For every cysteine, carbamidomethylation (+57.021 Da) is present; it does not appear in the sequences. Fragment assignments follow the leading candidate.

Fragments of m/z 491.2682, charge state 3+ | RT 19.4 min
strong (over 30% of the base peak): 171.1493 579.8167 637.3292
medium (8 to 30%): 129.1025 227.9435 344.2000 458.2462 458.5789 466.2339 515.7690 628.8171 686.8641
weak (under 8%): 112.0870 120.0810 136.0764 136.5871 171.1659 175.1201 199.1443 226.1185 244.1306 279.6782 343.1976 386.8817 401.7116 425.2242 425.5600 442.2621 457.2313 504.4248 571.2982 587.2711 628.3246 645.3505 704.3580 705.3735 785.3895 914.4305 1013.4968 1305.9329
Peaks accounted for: y1 +R = 175.1201, y4^2+ +VQR = 279.6782, y5^2+ +E = 344.2000, y6^2+ +D = 401.7116, y7^2+ +E = 466.2339, y8^2+ +V = 515.7690, y9^2+ +K = 579.8167, y9^3+ = 386.8817, y10^2+ +D = 637.3292, y10^3+ = 425.2242, y11^2+ +V = 686.8641, y11^3+ = 458.2462, b2 +VV = 199.1443, b4 +DK = 442.2621, b10^2+ = 571.2982, y7-H2O^2+ = 457.2313, y10-H2O^2+ = 628.3246, y10-NH3^2+ = 628.8171, a2 = 171.1493, DK internal = 244.1306, VDK internal = 343.1976, imm R-NH3 = 112.0870, y10^3+ iso1 = 425.5600, y11^3+ iso1 = 458.5789
Possible peptides:
  VVDKVEDEVQRR, probability 99%
Mods: none
Molecular formula: C61H106N20O22
Theoretical neutral mass: 1470.7791 Da
Cleavages seen: 10 of 11
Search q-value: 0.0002
Neutral mass: 1470.783 Da
Stretches of unproven order: V9-Q10

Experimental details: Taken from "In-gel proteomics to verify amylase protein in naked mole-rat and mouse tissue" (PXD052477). The study's record names Mus musculus and Heterocephalus glaber. Conditions of this sample: extract: in-gel tryptic digest. The digest was prepared with trypsin. How were the spectra acquired? On Orbitrap Exploris 480, using HCD.